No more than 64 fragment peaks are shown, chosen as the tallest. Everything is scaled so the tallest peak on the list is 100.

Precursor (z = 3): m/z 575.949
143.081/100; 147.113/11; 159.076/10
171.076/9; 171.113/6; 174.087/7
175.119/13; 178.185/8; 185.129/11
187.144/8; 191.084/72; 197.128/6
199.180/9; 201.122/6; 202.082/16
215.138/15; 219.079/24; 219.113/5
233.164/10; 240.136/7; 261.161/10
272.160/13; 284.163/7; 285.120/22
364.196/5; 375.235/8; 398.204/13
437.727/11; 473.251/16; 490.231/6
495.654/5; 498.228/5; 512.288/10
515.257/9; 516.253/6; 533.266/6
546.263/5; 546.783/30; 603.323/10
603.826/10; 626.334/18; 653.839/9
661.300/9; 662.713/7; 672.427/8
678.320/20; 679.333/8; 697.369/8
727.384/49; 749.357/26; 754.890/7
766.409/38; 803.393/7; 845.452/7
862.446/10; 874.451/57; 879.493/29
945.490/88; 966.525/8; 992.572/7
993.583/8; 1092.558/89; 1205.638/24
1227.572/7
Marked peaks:
174.087	int NS-CO
175.119	y1
187.144	int TL-CO
191.084	a2
197.128	int TL-H2O
201.122	int SL
202.082	int NS
215.138	int TL
219.079	b2
219.113	int FA
233.164	int LF-CO
261.161	int LF
364.196	y6^2
375.235	y3
437.727	y7^2
473.251	y8^2
512.288	y4
546.783	y9^2
603.323	y10^2
603.826	y10^2 M+1
626.334	y5
653.839	y11^2
697.369	y12^2
727.384	y6
874.451	y7
945.490	y8
1092.558	y9
1205.638	y10
Hits:
* SMNSTLFAFTNHSLR, 0.99
Modifications: none; Elemental formula: C75H116N22O23S; Theoretical neutral mass: 1724.8304 Da; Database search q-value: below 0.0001; Measured neutral mass: 1724.825 Da

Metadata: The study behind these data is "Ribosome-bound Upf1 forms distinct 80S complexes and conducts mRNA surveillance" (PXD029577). The sample derives from Saccharomyces cerevisiae. Experimental condition: method: Orbitrap Fusion Lumos, C-terminal FLAG tag dataset. Proteins were cut into peptides with trypsin.